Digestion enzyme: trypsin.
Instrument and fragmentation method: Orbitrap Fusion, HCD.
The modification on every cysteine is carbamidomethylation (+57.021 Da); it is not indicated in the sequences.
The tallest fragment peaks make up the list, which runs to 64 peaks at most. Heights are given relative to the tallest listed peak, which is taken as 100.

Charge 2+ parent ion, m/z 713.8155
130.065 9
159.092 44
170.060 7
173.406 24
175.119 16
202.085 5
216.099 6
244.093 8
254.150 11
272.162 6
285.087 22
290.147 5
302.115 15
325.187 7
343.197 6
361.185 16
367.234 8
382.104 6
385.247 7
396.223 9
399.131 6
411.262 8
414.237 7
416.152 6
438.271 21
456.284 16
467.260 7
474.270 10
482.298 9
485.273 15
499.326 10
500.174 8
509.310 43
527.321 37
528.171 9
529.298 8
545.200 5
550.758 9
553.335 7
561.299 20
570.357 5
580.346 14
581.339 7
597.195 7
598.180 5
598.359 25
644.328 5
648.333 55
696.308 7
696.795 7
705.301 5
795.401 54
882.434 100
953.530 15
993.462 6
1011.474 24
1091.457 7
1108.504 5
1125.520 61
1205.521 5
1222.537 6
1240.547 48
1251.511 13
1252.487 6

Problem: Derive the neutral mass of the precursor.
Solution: 1425.616 Da; that is (m/z − 1.00728) times 2.

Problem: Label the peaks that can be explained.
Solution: 175.119 = y1 +R, 290.147 = y2 +D, 361.185 = y3 +A, 474.270 = y4 +L, 561.299 = y5 +S, 648.333 = y6 +S, 795.401 = y7 +F, 882.434 = y8 +S, 1011.474 = y9 +Q(deam), 1125.520 = y10 +N, 1240.547 = y11 +D, 302.115 = b2 +WD, 416.152 = b3 +N, 545.200 = b4 +Q(deam), 993.462 = y9-18, 1108.504 = y10-17, 1222.537 = y11-18, 399.131 = b3-17, 528.171 = b4-17, 705.301 = precursor-17^2, 216.099 = int NQ(deam)-28, 244.093 = int NQ(deam), 254.150 = int SLA-18, 272.162 = int SLA, 159.092 = W immonium

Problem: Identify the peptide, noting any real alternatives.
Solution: WDNQ(deam)SFSSLADR
Confidence: 99%

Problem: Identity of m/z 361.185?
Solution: m/z 361.185 is assigned as y3, that is, the last 3 residues (ADR), charge 1+.

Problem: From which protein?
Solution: Hydroxypyruvate reductase (FEAC_28300, A0A0D8FQ46), residues 121 to 132.